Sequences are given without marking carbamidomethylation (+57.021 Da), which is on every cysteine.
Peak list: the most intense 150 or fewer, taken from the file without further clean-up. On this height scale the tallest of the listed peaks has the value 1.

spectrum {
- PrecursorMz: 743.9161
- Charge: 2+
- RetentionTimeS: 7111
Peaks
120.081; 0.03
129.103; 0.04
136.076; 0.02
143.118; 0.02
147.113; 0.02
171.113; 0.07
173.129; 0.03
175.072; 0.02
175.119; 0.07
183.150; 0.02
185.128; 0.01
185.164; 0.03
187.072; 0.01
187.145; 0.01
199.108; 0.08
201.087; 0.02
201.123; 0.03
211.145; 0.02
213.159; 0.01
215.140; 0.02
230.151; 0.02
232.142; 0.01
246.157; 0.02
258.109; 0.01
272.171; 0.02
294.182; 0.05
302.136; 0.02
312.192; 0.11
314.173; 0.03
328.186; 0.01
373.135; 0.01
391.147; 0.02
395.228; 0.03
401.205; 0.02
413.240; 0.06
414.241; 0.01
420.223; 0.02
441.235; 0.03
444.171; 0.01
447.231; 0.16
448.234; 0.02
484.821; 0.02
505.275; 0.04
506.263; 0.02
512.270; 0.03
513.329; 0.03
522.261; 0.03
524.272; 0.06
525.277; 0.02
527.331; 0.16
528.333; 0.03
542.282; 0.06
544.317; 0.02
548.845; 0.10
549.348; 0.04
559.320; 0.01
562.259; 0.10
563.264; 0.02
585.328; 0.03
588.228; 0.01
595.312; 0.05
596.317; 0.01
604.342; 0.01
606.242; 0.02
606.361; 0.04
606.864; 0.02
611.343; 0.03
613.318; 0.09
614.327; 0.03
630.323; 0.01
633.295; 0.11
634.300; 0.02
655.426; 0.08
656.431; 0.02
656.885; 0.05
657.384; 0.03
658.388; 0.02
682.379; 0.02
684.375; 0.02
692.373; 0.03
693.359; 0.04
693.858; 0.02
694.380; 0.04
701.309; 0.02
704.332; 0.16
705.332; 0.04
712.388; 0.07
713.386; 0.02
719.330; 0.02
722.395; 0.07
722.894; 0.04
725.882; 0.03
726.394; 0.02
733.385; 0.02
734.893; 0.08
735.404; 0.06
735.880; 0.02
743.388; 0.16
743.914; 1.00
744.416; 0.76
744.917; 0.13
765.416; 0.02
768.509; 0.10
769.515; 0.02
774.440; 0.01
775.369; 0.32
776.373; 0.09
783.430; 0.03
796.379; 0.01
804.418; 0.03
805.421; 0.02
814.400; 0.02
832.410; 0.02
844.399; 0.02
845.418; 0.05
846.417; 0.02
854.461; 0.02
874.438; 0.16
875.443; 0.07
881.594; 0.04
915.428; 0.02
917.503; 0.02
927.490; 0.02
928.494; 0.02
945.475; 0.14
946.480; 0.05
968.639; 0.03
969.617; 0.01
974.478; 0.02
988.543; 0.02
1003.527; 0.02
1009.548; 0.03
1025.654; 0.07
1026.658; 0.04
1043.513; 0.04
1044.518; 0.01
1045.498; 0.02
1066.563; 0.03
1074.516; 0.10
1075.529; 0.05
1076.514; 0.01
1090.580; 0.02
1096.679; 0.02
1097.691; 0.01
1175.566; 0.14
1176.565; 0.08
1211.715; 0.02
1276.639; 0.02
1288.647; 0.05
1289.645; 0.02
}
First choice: SSTDAGSLLKPALAR
Match confidence: 99%
Runners-up: none
Mods: none; Chemical formula: C63H111N19O22; Monoisotopic mass: 1485.8151 Da; Error: +1.7 ppm; Explained intensity: 41%; Cleavages seen: 11 of 14; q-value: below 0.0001; Measured neutral mass: 1485.818 Da; Order not shown by the fragments: P11-L13
Interpreted peaks:
175.072 → b2
175.119 → y1
246.157 → y2
258.109 → b3-H2O
373.135 → b4-H2O
391.147 → b4
444.171 → b5-H2O
484.821 → y9 2+
513.329 → y10 2+
527.331 → y5
528.333 → y5 13C
548.845 → y11 2+
549.348 → y11 2+ 13C
588.228 → b7-H2O
606.242 → b7
606.361 → y12 2+
606.864 → y12 2+ 13C
655.426 → y6
656.431 → y6 13C
656.885 → y13 2+
657.384 → y13 2+ 13C
701.309 → b8-H2O
719.330 → b8
735.404 → precursor-NH3 2+
743.914 → precursor 2+
744.416 → precursor 2+ 13C
744.917 → precursor 2+ 13C2
768.509 → y7
769.515 → y7 13C
814.400 → b9-H2O
832.410 → b9
881.594 → y8
968.639 → y9
1025.654 → y10
1026.658 → y10 13C
1096.679 → y11
1097.691 → y11 13C
1211.715 → y12
Probable second peptide in the scan: TPLTEAVAAADSQGR (2+), giving b2 199.108, y2 232.142, b3 312.192, b4 413.240, y4 447.231, b5 542.282, y5 562.259, b6 613.318, y6 633.295, y7 704.332, b7 712.388, y8 775.369, b8 783.430, b9 854.461, y9 874.438, y10 945.475, y11 1074.516, y12 1175.566, y13 1288.647

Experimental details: Recorded for this sample: organism: Synechococcus; treatment: cyanophage infection. The proteins were cleaved with trypsin. Measured on Q Exactive (HCD).